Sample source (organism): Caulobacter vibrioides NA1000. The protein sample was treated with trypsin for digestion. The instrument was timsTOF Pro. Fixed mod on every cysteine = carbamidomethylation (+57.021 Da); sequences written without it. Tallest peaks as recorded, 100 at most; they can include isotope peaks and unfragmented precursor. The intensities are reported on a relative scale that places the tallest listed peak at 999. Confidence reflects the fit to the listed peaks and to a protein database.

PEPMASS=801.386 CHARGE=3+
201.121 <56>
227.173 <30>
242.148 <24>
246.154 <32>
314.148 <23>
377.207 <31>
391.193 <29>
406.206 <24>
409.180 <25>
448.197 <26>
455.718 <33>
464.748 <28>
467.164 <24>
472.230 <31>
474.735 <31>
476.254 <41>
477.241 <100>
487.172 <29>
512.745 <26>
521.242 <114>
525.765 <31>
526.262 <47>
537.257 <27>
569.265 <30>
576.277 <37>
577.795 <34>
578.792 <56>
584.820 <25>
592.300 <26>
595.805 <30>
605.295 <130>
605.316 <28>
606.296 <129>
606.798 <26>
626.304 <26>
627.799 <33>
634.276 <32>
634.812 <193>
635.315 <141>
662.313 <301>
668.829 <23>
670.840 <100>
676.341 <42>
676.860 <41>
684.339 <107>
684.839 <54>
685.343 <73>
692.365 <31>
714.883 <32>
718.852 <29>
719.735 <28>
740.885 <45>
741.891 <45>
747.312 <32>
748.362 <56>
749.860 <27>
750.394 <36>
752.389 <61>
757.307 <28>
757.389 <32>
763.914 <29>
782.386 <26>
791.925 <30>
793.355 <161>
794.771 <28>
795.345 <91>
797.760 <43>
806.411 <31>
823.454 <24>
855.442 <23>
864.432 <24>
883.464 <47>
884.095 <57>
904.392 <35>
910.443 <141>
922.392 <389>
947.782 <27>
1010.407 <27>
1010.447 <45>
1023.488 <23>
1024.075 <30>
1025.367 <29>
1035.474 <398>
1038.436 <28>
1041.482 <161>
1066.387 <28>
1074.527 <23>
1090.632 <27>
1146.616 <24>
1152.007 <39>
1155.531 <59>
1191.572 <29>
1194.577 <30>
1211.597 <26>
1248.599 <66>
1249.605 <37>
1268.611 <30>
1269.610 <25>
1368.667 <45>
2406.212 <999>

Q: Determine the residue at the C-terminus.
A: Arginine, symbol R.

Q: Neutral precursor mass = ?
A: The value is 2401.136 Da, the product of (m/z − 1.00728) and 3.

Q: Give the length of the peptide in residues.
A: Residues: 23.

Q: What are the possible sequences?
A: EAHAGAPLYMLGGVIEMGETEAR 99%

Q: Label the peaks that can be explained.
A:
246.154  y2
476.254  y4
605.295  y5
662.313  y6
793.355  y7
922.392  y8
1035.474  y9
1191.572  y11
1248.599  y12
409.180  b4
910.443  b9
455.718  b9(2+)
1041.482  b10
521.242  b10(2+)
577.795  b11(2+)
1211.597  b12
1268.611  b13
634.812  b13(2+)
684.339  b14(2+)
740.885  b15(2+)
904.392  y8-18
448.197  b5-18
1023.488  b10-18
635.315  b13(2+) iso1
684.839  b14(2+) iso1
685.343  b14(2+) iso2
1249.605  y12 iso1
1269.610  b13 iso1